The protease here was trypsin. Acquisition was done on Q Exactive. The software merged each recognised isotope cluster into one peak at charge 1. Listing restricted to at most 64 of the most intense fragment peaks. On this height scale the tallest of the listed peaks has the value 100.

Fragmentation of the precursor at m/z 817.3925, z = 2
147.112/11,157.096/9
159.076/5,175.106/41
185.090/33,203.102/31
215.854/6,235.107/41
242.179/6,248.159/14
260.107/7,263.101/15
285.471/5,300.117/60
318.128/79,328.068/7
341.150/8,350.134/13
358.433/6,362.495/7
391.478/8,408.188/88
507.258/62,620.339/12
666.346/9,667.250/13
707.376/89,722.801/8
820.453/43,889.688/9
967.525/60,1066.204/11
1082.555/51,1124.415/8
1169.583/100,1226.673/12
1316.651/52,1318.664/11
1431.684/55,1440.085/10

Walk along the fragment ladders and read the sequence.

Precursor record: m/z 817.3925 | charge 2+ | neutral mass 1632.770 Da.

y ladder, read from the C-terminal end, beginning with water plus a proton (19.018):
y1 147.112: +128.094 = K
y2 248.159: +101.047 = T
y4 408.188: +160.029 = possibly C + G (order not shown)
y5 507.258: +99.070 = V
y6 620.339: +113.081 = L/I
y7 707.376: +87.037 = S
y8 820.453: +113.077 = L/I
y9 967.525: +147.072 = F
y10 1082.555: +115.030 = D
y11 1169.583: +87.028 = S
y12 1316.651: +147.068 = F
y13 1431.684: +115.033 = D
What remains between the final y ion and the whole peptide (MH+)? 202.09 = possibly A + M, or C + V, or T + T (order not shown)

b series, read from the N-terminus, beginning at a proton (1.007):
b2 203.102: +202.095 = possibly A + M, or C + V, or T + T (order not shown)
b3 318.128: +115.026 = D
b 667.250: +349.122 = a gap, not read here

These singly charged ions give only part of the sequence: {202.095}DFSDFLSLV{160.029}TK. Read L as L or I.

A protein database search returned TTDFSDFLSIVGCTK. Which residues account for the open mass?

202.095: TT, 202.095 by calculation
160.029: GC, 160.031 by calculation
Calculated mass 1632.771 Da; observed 1632.770 Da.

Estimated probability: 0.99
Interpreted peaks: {"147.112": "y1", "248.159": "y2", "408.188": "y4", "507.258": "y5", "620.339": "y6", "707.376": "y7", "820.453": "y8", "967.525": "y9", "1082.555": "y10", "1169.583": "y11", "1316.651": "y12", "1431.684": "y13", "203.102": "b2", "318.128": "b3", "667.250": "b6", "185.090": "b2-H2O", "300.117": "b3-H2O", "175.106": "a2", "157.096": "int VG", "235.107": "int FS", "260.107": "int VGC", "263.101": "int DF", "350.134": "int DFS"}